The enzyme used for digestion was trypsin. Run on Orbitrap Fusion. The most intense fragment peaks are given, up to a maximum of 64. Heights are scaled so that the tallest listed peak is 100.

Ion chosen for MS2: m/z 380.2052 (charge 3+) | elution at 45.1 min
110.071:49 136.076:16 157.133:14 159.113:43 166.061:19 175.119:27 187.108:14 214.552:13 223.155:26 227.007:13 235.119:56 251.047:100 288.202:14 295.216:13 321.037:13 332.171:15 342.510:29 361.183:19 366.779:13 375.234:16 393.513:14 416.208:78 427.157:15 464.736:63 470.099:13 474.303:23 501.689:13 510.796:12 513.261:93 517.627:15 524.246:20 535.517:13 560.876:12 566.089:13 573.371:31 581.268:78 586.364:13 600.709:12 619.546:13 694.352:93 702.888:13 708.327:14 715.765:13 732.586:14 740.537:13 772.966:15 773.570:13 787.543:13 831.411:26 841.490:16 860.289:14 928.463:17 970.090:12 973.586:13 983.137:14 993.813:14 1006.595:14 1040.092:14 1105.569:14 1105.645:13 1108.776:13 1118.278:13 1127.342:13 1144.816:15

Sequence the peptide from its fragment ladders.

Precursor: m/z 380.2052; charge: 3+; neutral mass: 1137.594 Da.

The y ions, taken from the C-terminus, build up from water plus a proton (19.018):
y1 175.119: +156.101 = R
y 361.183: +186.064 = a gap that could be W, or A + D, or E + G
y 524.246: +163.063 = Y
y 581.268: +57.022 = G
y 694.352: +113.084 = L/I
y 831.411: +137.059 = H
y 928.463: +97.052 = P
Last y -> MH+ (whole peptide): 210.14 = a gap that could be L/I + P

Result: <210.14>PHLGY<186.064>R, incomplete where a mass is shown. Mass does not tell L from I, so L stands for either.

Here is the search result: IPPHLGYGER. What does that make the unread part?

- IP: calculated 210.137, observed 210.14
- GE: calculated 186.064, observed 186.064
Total: 1137.593 Da calculated, 1137.594 Da from the precursor.

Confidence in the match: firm
Peaks accounted for: imm. H at 110.071; imm. Y at 136.076; y1 at 175.119; int PPH at 332.171; y9^3+ at 342.510; y3 at 361.183; y7^2+ at 416.208; y8^2+ at 464.736; y9^2+ at 513.261; y4 at 524.246; y5 at 581.268; y6 at 694.352; y7 at 831.411; y8 at 928.463